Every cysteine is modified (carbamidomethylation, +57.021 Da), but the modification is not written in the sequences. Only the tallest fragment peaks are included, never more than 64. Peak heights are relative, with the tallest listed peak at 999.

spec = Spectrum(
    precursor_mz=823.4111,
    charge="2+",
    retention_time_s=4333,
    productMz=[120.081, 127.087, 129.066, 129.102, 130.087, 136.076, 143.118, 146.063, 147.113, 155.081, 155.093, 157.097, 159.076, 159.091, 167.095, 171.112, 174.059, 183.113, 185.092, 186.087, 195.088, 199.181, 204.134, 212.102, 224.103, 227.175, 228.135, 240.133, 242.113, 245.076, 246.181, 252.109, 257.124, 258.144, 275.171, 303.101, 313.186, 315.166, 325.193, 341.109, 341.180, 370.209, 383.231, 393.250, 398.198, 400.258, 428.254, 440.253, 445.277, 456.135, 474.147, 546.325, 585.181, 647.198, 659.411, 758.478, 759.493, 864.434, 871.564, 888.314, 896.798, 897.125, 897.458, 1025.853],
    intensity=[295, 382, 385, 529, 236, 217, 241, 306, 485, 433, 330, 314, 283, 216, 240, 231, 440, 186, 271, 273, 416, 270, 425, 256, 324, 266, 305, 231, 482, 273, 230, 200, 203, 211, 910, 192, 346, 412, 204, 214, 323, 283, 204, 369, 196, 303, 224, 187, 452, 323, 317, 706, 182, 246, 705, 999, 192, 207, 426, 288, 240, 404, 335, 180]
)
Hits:
1. [+42.0106]-MEDNDQIVITGIAGK (99%)
Modified residues: acetylation on the N-terminus
Formula: C69H116N18O26S
Calculated monoisotopic mass: 1644.8029 Da
Mass error: +2.9 ppm
Matched intensity: 37%
Cleavages seen: 11 of 14
Protein's organism: Psylliodes chrysocephalus
Precursor neutral mass: 1644.808 Da
Fragment ions:
- y8, 758.478
- y3, 275.171
- y6, 546.325
- y7, 659.411
- y1-H2O, 129.102
- y1, 147.113
- y5, 445.277
- b1, 174.059
- y9, 871.564
- y2, 204.134
- EDND internal, 474.147
- a1, 146.063
- b5, 647.198
- y1-NH3, 130.087
- y5-NH3, 428.254
- y3-NH3, 258.144
- b2, 303.101

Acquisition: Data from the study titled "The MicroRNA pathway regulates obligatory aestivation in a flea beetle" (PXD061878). Sampled organism(s): Psylliodes chrysocephalus. Recorded for this sample: material: whole body, adult females (pool of 4). The digesting enzyme was trypsin. Spectra were recorded on Q Exactive using HCD fragmentation.